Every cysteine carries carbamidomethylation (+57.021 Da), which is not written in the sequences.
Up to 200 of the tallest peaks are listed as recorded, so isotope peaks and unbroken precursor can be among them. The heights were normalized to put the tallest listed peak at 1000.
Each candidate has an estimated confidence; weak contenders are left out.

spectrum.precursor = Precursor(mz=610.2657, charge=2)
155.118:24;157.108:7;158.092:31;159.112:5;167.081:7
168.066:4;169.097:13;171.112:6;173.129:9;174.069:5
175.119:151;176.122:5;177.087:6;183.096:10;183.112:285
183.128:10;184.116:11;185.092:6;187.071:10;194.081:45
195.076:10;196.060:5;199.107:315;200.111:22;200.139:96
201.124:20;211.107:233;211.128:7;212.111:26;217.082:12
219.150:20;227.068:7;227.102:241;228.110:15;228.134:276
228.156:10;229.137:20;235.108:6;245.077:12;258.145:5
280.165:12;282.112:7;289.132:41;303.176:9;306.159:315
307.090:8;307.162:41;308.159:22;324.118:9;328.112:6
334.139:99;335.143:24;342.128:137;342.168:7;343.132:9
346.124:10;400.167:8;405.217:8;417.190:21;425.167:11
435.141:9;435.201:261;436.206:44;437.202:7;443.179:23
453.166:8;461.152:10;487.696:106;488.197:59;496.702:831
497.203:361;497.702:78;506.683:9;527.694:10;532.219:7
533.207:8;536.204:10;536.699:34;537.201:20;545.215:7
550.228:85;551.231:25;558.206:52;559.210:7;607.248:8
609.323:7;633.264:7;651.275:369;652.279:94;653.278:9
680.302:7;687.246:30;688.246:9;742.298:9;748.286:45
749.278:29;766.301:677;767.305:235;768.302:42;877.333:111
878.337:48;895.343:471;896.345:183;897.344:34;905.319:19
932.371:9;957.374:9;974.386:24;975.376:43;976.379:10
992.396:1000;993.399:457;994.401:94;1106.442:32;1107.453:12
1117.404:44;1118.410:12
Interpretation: LNPEDTDEMR
Confidence: 0.99
Mods: none | Calculated mass: 1218.5187 Da | Intensity explained: 89% | Bond coverage: 9 of 9 | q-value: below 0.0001 | From protein: AAA+ ATPase domain-containing protein (SPOA0124, Q5LLA2) | Protein's organism: Ruegeria pomeroyi | Observed mass: 1218.517 Da | Order not fixed by the main ion series: none
Annotated peaks:
- 175.119: y1
- 306.159: y2
- 435.201: y3
- 550.228: y4
- 651.275: y5
- 766.301: y6
- 895.343: y7
- 992.396: y8
- 496.702: y8^2
- 1106.442: y9
- 228.134: b2
- 157.108: y1-H2O
- 158.092: y1-NH3
- 289.132: y2-NH3
- 417.190: y3-H2O
- 532.219: y4-H2O
- 533.207: y4-NH3
- 633.264: y5-H2O
- 748.286: y6-H2O
- 749.278: y6-NH3
- 877.333: y7-H2O
- 974.386: y8-H2O
- 975.376: y8-NH3
- 487.696: y8-H2O^2
- 545.215: y9-NH3^2
- 211.107: b2-NH3
- 308.159: b3-NH3
- 437.202: b4-NH3
- 200.139: a2
- 199.107: PE-CO internal
- 217.082: DT internal
- 227.102: PE internal
- 245.077: ED internal
- 324.118: PED-H2O internal
- 328.112: EDT-H2O internal
- 342.128: PED internal
- 346.124: EDT internal
- 443.179: PEDT internal
- 461.152: EDTD internal
- 558.206: PEDTD internal
- 687.246: PEDTDE internal
- 176.122: y1 isotope
- 200.111: PE-CO internal isotope
- 212.111: b2-NH3 isotope
- 229.137: b2 isotope
- 307.162: y2 isotope
- 343.132: PED internal isotope
- 436.206: y3 isotope
- 488.197: y8-H2O^2 isotope
- 497.203: y8^2 isotope
- 497.702: y8^2 2nd isotope
- 551.231: y4 isotope
- 559.210: PEDTD internal isotope
- 652.279: y5 isotope
- 653.278: y5 2nd isotope
- 688.246: PEDTDE internal isotope
- 767.305: y6 isotope
- 768.302: y6 2nd isotope
- 878.337: y7-H2O isotope
- 896.345: y7 isotope
- 897.344: y7 2nd isotope
- 976.379: y8-NH3 isotope
- 993.399: y8 isotope
- 994.401: y8 2nd isotope
- 1107.453: y9 isotope

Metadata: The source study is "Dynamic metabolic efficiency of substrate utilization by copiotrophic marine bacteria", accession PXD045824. The study's record names Alteromonas macleodii and Ruegeria pomeroyi DSS-3. Digestion: trypsin. Measured on Orbitrap Fusion.